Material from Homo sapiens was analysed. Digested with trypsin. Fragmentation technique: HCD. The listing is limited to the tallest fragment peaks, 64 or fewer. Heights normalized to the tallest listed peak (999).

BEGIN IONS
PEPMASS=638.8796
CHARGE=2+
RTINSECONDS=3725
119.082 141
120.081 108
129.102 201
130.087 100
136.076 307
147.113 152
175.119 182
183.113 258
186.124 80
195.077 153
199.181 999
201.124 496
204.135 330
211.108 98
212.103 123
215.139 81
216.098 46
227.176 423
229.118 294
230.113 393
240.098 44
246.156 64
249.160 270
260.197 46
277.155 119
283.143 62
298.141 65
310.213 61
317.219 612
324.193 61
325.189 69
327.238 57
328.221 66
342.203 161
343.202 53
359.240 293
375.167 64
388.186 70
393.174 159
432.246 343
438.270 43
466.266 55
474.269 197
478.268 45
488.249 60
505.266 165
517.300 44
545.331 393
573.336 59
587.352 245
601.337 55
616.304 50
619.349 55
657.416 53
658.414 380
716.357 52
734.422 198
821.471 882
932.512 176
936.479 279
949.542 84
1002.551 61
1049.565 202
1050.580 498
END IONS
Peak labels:
mz,ion
147.113,y1 +K
204.135,y2 +G
317.219,y3 +L
432.246,y4 +N(deam)
545.331,y5 +L
658.414,y6 +I
821.471,y7 +Y
949.542,y8 +Q
1050.580,y9 +T
227.176,b2 +LL
328.221,b3 +T
619.349,b5 +QY
129.102,y1-H2O
130.087,y1-NH3
186.124,y2-H2O
932.512,y8-NH3
573.336,y10-H2O²⁺
310.213,b3-H2O
438.270,b4-H2O
601.337,b5-H2O
199.181,a2
201.124,int. LN(deam)-CO
212.103,int. TQ-H2O
215.139,int. LT
229.118,int. LN(deam)
230.113,int. TQ
249.160,int. YI-CO
277.155,int. YI
342.203,int. ILN(deam)
375.167,int. TQY-H2O
393.174,int. TQY
505.266,int. YILN(deam)
136.076,Y immonium
Top hit: LLTQYILN(deam)LGK [0.99]
Modifications: deamidation on N8
Calculated monoisotopic mass: 1275.7438 Da
Explained intensity: 72%
Backbone bonds with an ion: 9 of 10
Order not shown by the fragments: none